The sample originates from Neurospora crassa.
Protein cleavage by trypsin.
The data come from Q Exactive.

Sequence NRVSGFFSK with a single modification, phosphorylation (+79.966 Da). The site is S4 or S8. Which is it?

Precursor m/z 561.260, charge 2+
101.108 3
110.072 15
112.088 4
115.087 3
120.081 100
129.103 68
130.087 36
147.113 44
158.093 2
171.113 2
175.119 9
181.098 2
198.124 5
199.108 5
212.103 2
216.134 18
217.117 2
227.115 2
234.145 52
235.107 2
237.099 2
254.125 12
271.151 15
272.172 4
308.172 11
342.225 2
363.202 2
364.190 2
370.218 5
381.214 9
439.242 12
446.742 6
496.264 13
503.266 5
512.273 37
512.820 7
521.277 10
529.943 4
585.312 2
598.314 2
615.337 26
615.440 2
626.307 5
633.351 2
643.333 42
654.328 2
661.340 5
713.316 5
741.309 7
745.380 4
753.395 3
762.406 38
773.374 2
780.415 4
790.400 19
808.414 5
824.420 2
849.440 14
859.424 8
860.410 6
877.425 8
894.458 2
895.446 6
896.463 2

A fit to y2 at 234.145, y3 at 381.214 and b6 at 741.309 is obtained with S4 and not with S8. With the modification at S4, the peptide reads NRVS[Phospho]GFFSK.

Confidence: firm
Peak identities: imm. K 101.11 | imm. R-17 112.09 | imm. F 120.08 | y1-18 129.10 | y1-17 130.09 | y1 147.11 | y2-18 216.13 | y2-17 217.12 | y2 234.15 | internal FS 235.11 | b2-17 254.13 | b2 271.15 | a3 342.23 | y3-18 363.20 | y3-17 364.19 | b3 370.22 | y3 381.21 | b4-98 439.24 | b5-98 496.26 | precursor-98(2+) 512.27 | b6-98 643.33 | y6-98 654.33 | a6 713.32 | b6 741.31 | y7-98 753.40 | b7-98 790.40 | b8-98 877.43